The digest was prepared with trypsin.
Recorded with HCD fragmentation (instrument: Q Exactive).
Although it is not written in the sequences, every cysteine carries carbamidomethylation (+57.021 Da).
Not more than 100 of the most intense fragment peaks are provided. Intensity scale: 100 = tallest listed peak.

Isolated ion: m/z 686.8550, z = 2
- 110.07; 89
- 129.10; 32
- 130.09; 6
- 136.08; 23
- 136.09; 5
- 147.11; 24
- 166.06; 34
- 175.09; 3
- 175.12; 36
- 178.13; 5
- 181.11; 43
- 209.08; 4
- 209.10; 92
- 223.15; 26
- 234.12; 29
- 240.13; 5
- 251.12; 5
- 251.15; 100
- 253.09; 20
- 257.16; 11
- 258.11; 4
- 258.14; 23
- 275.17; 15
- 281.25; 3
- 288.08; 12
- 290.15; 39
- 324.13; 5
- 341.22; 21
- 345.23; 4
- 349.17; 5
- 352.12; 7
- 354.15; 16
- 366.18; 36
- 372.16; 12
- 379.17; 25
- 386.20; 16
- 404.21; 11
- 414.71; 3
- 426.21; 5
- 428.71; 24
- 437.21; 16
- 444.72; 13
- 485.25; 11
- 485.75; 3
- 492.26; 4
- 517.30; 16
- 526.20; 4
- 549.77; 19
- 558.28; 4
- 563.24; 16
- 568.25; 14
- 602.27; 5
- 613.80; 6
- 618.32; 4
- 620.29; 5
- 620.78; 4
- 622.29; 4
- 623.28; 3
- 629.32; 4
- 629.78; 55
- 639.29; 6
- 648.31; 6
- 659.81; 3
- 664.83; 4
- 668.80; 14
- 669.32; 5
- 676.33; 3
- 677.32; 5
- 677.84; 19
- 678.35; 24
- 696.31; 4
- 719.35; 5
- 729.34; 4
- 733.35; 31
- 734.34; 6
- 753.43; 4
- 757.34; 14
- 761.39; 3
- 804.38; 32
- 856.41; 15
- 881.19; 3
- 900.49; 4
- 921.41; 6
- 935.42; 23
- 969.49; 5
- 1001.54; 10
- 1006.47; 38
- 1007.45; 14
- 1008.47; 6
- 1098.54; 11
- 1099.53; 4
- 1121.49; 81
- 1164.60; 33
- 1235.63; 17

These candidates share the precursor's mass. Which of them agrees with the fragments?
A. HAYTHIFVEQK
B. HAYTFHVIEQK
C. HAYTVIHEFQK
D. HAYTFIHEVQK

The peptide is HAYTFHVIEQK (B). Number of matched b and y ions: 15 for A, 22 for B, 12 for C and 14 for D.

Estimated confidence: 99%
Peaks accounted for: y1 at 147.11, y2 at 275.17, y3 at 404.21, y4 at 517.30, y6 at 753.43, y7 at 900.49, y8 at 1001.54, y9 at 1164.60, y10 at 1235.63, y10²⁺ at 618.32, b2 at 209.10, b3 at 372.16, b5 at 620.29, b6 at 757.34, b6²⁺ at 379.17, b7 at 856.41, b7²⁺ at 428.71, b8 at 969.49, b8²⁺ at 485.25, b9 at 1098.54, b9²⁺ at 549.77, b10²⁺ at 613.80, y1-H2O at 129.10, y1-NH3 at 130.09, y2-H2O at 257.16, y2-NH3 at 258.14, y3-H2O at 386.20, b3-H2O at 354.15, b5-H2O at 602.27, a2 at 181.11, a6 at 729.34, p-H2O²⁺ at 677.84, p-NH3²⁺ at 678.35, immonium H at 110.07, immonium Y at 136.08